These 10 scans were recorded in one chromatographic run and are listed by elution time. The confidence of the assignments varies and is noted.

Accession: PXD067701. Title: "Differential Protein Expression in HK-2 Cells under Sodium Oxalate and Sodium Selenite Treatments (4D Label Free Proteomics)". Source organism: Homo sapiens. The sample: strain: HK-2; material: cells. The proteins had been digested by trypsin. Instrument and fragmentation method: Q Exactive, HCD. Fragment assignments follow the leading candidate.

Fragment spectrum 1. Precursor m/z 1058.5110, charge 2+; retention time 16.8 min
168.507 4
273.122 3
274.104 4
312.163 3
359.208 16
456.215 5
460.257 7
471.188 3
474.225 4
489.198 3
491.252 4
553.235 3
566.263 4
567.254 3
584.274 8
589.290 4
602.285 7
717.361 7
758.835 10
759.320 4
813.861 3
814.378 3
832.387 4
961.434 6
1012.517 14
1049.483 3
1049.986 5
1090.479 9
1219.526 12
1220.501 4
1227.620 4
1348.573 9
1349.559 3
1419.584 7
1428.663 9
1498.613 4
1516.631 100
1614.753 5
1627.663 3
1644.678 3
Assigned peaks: {"1012.517": "y9", "1227.620": "y11 +SQ", "1428.663": "y13 +SN", "1614.753": "y15 +SV", "1049.483": "precursor-H2O++", "1049.986": "precursor-NH3++"}
Ranking:
- EESGVSVSNSQPTNESHSIK [about even]
Precursor neutral mass: 2115.007 Da

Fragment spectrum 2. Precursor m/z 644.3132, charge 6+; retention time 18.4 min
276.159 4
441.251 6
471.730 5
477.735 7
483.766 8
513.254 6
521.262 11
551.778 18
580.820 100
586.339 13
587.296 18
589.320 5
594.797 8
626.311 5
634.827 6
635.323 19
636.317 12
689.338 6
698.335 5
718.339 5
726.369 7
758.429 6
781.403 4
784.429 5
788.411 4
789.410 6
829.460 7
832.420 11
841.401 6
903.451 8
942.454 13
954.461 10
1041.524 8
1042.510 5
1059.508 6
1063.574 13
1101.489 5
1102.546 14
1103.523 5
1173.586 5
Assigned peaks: {"586.339": "y5", "784.429": "y7 +PT", "441.251": "y8++ +P", "788.411": "b7", "726.369": "y13-NH3++"}
Ranking:
- NRPGLSYHYAHSHLAEEEGEDKEDSQPPTPVSQR [about even]
Precursor neutral mass: 3859.836 Da

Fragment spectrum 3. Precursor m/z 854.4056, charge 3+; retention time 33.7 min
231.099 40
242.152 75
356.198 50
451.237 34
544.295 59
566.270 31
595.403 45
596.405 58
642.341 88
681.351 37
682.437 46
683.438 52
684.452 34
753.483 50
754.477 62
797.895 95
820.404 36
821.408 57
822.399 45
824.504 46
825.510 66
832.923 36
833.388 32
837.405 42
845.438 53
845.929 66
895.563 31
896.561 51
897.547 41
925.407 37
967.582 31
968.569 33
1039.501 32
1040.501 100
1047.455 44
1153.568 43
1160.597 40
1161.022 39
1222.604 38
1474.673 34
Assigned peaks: {"544.295": "y5", "681.351": "y6 +H", "1040.501": "y9 +C(cam)QA", "1153.568": "y10 +I", "1474.673": "y13 +GTY", "925.407": "y16++ +SC(cam)Q", "242.152": "b2 +IQ", "356.198": "b3 +N"}
Ranking:
- IQNLDQSC(cam)QGTYIC(cam)QAHGPWGK [highly likely]
Explained intensity: 23%; Precursor neutral mass: 2560.195 Da; Residues the ladder does not order: I1-Q2, L4-Q6, S7-Q9, G10-Y12, C14-A16, G18-K22

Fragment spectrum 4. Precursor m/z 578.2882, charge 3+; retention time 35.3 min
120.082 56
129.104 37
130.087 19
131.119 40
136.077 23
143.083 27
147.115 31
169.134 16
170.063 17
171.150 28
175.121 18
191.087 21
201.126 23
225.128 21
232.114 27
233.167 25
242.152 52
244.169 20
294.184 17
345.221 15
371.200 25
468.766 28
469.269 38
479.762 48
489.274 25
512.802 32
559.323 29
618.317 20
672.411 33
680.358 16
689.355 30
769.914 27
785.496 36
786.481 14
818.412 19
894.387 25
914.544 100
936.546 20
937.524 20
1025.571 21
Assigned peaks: {"147.115": "y1 +K", "244.169": "y2 +P", "489.274": "y5 +ASS", "618.317": "y6 +E", "689.355": "y7 +A", "129.104": "y1-H2O", "130.087": "y1-NH3"}
Ranking:
- ASLGSLEGEAEAEASSPK [highly likely]
Explained intensity: 16%; Precursor neutral mass: 1731.843 Da; Residues the ladder does not order: A1-E11, A14-S16

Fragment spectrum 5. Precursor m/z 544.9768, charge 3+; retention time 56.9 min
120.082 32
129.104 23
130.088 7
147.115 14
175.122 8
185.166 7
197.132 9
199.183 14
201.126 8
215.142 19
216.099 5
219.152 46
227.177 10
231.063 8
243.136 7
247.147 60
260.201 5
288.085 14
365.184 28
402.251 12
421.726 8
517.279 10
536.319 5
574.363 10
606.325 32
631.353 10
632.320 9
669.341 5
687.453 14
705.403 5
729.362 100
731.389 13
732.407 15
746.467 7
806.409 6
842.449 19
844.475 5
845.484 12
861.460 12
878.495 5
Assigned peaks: {"175.122": "y1 +R", "606.325": "y6", "705.403": "y7 +V"}
Ranking:
- GALTVGITNTVGSSISR [about even]
Precursor neutral mass: 1631.909 Da

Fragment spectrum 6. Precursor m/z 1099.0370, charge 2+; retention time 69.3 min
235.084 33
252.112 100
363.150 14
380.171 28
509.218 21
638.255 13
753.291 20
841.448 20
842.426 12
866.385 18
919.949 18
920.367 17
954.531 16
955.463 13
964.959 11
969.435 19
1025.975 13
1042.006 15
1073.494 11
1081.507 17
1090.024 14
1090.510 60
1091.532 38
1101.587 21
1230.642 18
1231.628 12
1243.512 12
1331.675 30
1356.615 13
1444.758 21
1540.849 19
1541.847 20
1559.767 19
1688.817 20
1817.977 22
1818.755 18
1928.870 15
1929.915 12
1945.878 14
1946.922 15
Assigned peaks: {"841.448": "y7", "954.531": "y8 +L", "1101.587": "y9 +F", "1230.642": "y10 +E", "1331.675": "y11 +T", "1444.758": "y12 +L", "1559.767": "y13 +D", "1688.817": "y14 +E", "1042.006": "y17++ +HQE", "252.112": "b2 +NH", "380.171": "b3 +Q", "509.218": "b4 +E", "638.255": "b5 +E", "753.291": "b6 +D", "866.385": "b7 +L", "1243.512": "b10 +TEF", "1356.615": "b11 +L", "969.435": "b16++", "1025.975": "b17++ +L", "1928.870": "y16-NH3", "964.959": "y16-NH3++", "235.084": "b2-NH3", "363.150": "b3-NH3", "1090.024": "precursor-H2O++", "1090.510": "precursor-NH3++"}
Ranking:
- NHQEEDLTEFLC(cam)ANHVLK [almost certain]
Explained intensity: 69%; Precursor neutral mass: 2196.059 Da; Residues the ladder does not order: C12-V16

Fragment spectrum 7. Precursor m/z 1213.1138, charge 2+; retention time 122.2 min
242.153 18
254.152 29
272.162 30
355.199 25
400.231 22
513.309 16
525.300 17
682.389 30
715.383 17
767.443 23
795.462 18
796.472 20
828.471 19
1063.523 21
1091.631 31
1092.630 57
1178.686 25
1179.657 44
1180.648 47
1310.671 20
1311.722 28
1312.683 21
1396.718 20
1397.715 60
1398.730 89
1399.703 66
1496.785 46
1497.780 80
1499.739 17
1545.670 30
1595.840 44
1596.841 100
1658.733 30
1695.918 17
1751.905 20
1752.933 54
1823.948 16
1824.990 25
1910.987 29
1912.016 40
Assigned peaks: {"1545.670": "y14", "1658.733": "y15 +I", "1063.523": "y19++", "767.443": "b7", "272.162": "a3"}
Ranking:
- GLEPEKIIGATDSC(cam)GDLMFLMK [about even]
Precursor neutral mass: 2424.213 Da

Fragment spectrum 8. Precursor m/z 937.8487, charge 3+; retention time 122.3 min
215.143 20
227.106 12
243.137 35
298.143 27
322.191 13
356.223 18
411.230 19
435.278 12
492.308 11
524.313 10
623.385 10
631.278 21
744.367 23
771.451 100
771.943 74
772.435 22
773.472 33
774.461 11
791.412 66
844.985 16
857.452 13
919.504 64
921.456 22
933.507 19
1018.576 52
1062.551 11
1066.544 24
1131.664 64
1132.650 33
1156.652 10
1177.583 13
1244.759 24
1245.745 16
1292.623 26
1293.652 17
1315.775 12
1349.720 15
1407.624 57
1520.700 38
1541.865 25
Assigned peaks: {"1156.652": "y9"}
Ranking:
- ARPSLC(cam)SGPELSTSVLLEQILRPC(cam)K [about even]
Precursor neutral mass: 2810.524 Da

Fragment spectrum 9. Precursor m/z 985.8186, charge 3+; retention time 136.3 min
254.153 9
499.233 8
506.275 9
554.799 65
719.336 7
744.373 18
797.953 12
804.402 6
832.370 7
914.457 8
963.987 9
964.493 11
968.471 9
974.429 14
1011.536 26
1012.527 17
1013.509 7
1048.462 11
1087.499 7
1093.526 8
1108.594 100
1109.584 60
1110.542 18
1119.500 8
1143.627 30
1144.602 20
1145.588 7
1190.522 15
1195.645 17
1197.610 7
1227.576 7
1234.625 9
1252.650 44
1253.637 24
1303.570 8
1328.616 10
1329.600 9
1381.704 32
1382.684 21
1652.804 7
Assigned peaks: {"744.373": "y6", "914.457": "y8 +GI", "1011.536": "y9 +P", "506.275": "y9++", "1108.594": "y10 +P", "554.799": "y10++", "1195.645": "y11 +S", "1252.650": "y12 +G", "1381.704": "y13 +E", "1652.804": "y16 +GTL", "1190.522": "b12", "1303.570": "b13 +I", "1234.625": "y12-H2O", "1110.542": "y22-H2O++", "1197.610": "y24-H2O++"}
Ranking:
- DTPTESSC(cam)AVAAIGTLEGSPPGISTSFFR [highly likely]
Explained intensity: 53%; Precursor neutral mass: 2954.434 Da; Residues the ladder does not order: D1-A12, G14-L16, G22-I23, S24-R29

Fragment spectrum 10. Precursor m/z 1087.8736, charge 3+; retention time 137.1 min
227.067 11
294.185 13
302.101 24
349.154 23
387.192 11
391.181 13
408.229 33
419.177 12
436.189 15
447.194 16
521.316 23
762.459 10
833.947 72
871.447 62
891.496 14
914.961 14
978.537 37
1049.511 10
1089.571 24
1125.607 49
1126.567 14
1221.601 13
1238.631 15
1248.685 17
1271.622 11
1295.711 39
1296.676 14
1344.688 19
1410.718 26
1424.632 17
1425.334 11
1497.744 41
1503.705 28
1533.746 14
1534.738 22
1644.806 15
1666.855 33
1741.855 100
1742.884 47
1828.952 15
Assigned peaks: {"1503.705": "y13", "302.101": "b3 +EDG", "227.067": "b2-H2O", "1497.744": "b13-H2O", "1741.855": "b15-NH3"}
Ranking:
- EDGLPTGYLFVWHKDPPANLFEDMDLNK [about even]
Precursor neutral mass: 3260.599 Da